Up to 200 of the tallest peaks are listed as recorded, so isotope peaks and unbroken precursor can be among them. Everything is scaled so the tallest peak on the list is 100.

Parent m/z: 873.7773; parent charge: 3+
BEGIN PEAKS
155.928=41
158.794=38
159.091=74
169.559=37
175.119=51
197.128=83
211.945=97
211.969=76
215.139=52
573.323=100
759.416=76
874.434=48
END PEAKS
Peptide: ITAYADRLLEDLEELDWPESIK (0.60); something else (0.40)
Observed mass: 2618.310 Da
Identified fragments: y5 573.323, b2-H2O 197.128, y6 759.416, W immonium 159.091, b2 215.139

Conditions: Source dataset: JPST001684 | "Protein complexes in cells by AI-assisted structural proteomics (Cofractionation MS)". Species: Bacillus subtilis subsp. subtilis str. 168. The sample: strain: 168. Proteolytic enzyme: trypsin. Data acquired on Q Exactive.